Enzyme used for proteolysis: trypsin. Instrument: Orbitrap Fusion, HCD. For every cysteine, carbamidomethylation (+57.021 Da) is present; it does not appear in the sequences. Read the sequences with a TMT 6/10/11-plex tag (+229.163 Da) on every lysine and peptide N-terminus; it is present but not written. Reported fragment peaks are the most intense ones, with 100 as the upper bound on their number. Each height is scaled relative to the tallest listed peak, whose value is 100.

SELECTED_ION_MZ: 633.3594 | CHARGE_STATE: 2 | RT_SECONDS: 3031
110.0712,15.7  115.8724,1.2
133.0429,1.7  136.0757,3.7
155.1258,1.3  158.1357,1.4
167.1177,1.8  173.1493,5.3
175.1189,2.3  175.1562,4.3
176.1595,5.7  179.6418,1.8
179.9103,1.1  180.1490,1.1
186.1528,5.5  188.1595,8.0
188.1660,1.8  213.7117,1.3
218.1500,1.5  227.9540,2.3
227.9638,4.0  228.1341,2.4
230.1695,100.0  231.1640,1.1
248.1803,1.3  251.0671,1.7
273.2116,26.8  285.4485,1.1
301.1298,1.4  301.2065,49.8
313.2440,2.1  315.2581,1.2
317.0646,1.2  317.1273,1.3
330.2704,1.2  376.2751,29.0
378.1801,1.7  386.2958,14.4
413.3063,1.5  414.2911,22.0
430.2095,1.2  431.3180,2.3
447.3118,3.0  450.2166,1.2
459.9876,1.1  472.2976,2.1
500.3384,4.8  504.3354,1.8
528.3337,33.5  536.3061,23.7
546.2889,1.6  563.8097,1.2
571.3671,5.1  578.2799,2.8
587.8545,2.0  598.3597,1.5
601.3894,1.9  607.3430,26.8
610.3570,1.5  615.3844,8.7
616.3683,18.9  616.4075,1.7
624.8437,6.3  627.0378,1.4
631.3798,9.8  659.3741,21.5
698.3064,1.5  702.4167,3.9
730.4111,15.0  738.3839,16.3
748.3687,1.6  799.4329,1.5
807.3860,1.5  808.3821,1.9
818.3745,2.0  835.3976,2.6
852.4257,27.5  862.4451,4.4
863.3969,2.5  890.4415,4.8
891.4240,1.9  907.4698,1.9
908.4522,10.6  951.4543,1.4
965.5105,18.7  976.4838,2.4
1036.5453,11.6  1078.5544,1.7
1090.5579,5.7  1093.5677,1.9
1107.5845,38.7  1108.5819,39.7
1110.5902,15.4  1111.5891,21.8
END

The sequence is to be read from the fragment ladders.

Since the precursor at m/z 633.3594 has charge 2+, its neutral mass is 1264.704 Da.

y ladder as read from the C-terminus, with water plus a proton (19.018) as the base:
y1 376.2751: +357.2573 = K(+229.16)
y2 536.3061: +160.0310 = C(+57.02)
y3 607.3430: +71.0369 = A
y4 738.3839: +131.0409 = M
y5 852.4257: +114.0418 = N
y6 965.5105: +113.0848 = L/I
Remainder from the last y ion to MH+: 300.20 = A with the terminal +229.16

For the b series, read from the N-terminus and start from a proton (1.007):
b1 301.2065: +300.1992 = A with the terminal +229.16
b2 414.2911: +113.0846 = L/I
b3 528.3337: +114.0426 = N
b4 659.3741: +131.0404 = M
b5 730.4111: +71.0370 = A
b6 890.4415: +160.0304 = C(+57.02)
Final b -> MH+ less water: 357.26 = K(+229.16)

Match = AINMACK, mass (calc.) = 1264.704 Da. The ladders do not distinguish L from I.

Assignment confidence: 99%
Ion assignments: 133.0429 = imm. C(cam), 228.1341 = int(IN), 230.1695 = whole tag, 273.2116 = a1, 301.2065 = b1, 317.1273 = int(NMA), 376.2751 = y1, 386.2958 = a2, 414.2911 = b2, 430.2095 = int(INMA), 500.3384 = a3, 528.3337 = b3, 536.3061 = y2, 607.3430 = y3, 624.8437 = p-NH3²⁺, 631.3798 = a4, 659.3741 = b4, 702.4167 = a5, 730.4111 = b5, 738.3839 = y4, 835.3976 = y5-NH3, 852.4257 = y5, 862.4451 = a6, 890.4415 = b6, 965.5105 = y6